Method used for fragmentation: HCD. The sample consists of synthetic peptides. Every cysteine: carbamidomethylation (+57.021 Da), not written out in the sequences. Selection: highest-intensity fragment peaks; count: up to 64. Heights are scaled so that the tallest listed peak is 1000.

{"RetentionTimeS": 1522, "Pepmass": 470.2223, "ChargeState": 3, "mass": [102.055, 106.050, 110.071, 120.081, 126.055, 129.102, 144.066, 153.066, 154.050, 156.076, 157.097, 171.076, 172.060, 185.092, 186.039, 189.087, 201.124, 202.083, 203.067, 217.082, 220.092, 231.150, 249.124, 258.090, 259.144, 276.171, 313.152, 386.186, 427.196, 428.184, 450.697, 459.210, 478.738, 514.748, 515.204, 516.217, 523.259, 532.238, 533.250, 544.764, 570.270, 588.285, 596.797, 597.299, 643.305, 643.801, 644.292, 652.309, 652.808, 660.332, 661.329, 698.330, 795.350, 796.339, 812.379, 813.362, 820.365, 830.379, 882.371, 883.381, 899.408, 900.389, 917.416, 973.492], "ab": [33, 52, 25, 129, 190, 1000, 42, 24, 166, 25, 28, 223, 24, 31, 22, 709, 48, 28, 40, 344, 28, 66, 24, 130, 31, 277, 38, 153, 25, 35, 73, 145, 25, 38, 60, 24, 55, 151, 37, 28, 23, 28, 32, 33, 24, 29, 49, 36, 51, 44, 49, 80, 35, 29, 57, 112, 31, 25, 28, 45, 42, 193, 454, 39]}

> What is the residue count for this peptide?
It contains 12 residues.

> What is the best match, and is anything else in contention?
SEFKPCKPSQNS 0.99

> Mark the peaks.
106.050: y1; 220.092: y2; 532.238: y5; 660.332: y6; 820.365: y7; 917.416: y8; 459.210: y8++; 523.259: y9++; 596.797: y10++; 217.082: b2; 652.309: b11++; 202.083: y2-H2O; 203.067: y2-NH3; 643.305: y6-NH3; 899.408: y8-H2O; 900.389: y8-NH3; 450.697: y8-NH3++; 514.748: y9-NH3++; 588.285: y10-NH3++; 652.808: y11-NH3++; 478.738: b8-H2O++; 643.801: b11-NH3++; 189.087: a2; 157.097: PS-CO internal; 185.092: PS internal; 258.090: PC internal; 276.171: FK internal; 313.152: PSQ internal; 386.186: KPC internal; 427.196: PSQN internal; 570.270: PCKPS internal; 698.330: PCKPSQ internal; 102.055: imm. E; 120.081: imm. F; 597.299: y10++ isotope